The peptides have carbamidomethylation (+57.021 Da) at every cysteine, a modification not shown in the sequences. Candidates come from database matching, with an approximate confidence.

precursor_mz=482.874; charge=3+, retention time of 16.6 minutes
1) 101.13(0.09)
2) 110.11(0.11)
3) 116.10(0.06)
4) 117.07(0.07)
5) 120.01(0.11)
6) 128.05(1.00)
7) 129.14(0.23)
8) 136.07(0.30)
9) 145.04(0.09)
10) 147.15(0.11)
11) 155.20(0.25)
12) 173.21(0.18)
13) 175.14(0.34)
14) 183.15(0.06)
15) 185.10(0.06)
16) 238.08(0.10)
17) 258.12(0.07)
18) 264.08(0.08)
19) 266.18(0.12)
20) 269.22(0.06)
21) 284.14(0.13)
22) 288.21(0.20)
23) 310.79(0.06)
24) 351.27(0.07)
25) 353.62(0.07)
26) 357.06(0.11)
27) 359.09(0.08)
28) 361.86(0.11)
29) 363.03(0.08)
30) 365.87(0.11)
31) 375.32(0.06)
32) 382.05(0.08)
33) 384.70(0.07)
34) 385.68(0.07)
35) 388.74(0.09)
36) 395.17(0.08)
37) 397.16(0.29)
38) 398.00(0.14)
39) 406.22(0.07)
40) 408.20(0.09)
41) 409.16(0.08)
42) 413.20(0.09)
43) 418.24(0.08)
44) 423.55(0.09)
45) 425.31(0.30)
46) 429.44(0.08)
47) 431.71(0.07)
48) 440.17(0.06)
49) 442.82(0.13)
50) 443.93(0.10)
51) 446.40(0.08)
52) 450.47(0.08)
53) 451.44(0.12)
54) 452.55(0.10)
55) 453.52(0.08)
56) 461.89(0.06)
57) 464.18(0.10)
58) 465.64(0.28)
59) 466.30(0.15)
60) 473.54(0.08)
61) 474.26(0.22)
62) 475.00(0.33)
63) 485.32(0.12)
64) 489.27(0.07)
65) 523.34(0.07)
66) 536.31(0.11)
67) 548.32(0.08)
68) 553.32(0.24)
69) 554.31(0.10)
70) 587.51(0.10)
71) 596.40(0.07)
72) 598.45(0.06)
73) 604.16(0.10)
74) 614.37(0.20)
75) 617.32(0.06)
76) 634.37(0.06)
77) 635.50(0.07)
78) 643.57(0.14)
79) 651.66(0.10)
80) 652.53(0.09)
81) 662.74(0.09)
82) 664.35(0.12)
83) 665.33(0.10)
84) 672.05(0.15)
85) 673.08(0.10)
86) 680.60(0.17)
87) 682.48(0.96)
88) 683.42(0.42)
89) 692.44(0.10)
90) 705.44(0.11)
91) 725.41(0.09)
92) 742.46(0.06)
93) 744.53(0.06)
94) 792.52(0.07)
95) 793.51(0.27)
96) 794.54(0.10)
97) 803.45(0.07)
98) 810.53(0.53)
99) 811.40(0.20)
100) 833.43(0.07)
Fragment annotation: a(2)+ at 117.07, imm. F at 120.01, imm. Y at 136.07, b(2)+ at 145.04, y(1)+ at 175.14, b(4)-NH3+ at 413.20, y(3)+ at 485.32, y(8)++ at 587.51, y(4)+ at 614.37, y(10)++ at 680.60, y(5)+ at 742.46, b(7)+ at 833.43
Putative IDs:
1) SGERDCQEFYR | 99%
Modifications: only the fixed ones | Elemental formula: C59H87N19O22S | Monoisotopic mass: 1445.5994 Da | Matched intensity: 12%

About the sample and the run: The peptides come from proteins digested with trypsin. Spectra from Orbitrap Eclipse. Expect fragment mass errors of up to 0.5 m/z.